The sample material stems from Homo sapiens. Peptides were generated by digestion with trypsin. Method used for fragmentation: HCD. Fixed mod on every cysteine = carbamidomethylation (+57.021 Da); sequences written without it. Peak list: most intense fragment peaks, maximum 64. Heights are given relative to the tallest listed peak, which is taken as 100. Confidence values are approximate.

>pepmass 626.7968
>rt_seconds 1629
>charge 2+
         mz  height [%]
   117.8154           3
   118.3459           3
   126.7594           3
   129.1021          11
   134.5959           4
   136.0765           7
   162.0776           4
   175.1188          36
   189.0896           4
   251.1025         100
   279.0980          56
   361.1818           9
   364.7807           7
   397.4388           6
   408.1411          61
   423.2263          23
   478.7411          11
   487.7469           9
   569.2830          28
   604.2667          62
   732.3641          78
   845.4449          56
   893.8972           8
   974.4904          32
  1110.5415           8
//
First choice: N[+0.9840]YEIKNEADR (prob. 99%)
Molecular formula: C52H81N15O21; Calculated mass: 1251.5731 Da; Explained intensity: 90%; Bond coverage: 7 of 9; Protein's organism: Homo sapiens; Precursor neutral mass: 1251.579 Da; Order taken from the database: N6-E7, A8-D9
Assigned peaks:
| m/z | ion |
|---|---|
| 136.0765 | imm. Y |
| 175.1188 | y_1 |
| 251.1025 | a_2 |
| 279.0980 | b_2 |
| 361.1818 | y_3 |
| 408.1411 | b_3 |
| 423.2263 | y_7 2+ |
| 478.7411 | y_8-H2O 2+ |
| 487.7469 | y_8 2+ |
| 569.2830 | y_9 2+ |
| 604.2667 | y_5 |
| 732.3641 | y_6 |
| 845.4449 | y_7 |
| 974.4904 | y_8 |